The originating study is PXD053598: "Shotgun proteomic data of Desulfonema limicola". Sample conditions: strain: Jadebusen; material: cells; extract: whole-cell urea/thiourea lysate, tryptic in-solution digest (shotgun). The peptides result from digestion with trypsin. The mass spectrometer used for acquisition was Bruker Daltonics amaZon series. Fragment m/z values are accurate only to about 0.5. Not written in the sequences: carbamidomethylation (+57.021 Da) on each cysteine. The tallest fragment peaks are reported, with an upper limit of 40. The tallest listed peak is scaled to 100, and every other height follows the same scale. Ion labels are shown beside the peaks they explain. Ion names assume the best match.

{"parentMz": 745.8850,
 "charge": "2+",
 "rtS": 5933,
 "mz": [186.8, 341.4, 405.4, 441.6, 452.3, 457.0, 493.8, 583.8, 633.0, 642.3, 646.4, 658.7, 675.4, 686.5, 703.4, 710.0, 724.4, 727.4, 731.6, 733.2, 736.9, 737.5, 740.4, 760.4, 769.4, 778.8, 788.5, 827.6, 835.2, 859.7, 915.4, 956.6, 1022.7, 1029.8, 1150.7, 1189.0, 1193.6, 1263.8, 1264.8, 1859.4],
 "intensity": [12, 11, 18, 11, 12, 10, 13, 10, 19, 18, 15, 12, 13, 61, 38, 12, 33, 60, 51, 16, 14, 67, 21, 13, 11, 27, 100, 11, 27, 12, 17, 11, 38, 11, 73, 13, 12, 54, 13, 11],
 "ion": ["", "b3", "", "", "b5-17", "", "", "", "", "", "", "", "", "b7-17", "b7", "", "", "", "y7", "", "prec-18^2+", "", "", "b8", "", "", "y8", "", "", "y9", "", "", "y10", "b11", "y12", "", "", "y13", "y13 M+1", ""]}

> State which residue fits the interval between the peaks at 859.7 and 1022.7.
The residue mass of tyrosine (Y) is 163.1, which matches the gap of 163.0.

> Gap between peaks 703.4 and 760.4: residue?
A gap of 57.0 fits glycine (G), residue mass 57.0.

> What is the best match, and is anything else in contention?
NILGAYAGPATDVTK (0.99)

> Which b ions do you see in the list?
b3, b7, b8 and b11.

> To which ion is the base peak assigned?
The peak at m/z 788.5 is assigned to y8, which represents the last 8 residues (GPATDVTK), charge 1+.

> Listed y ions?
y7, y8, y9, y10, y12 and y13.

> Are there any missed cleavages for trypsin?
It has none.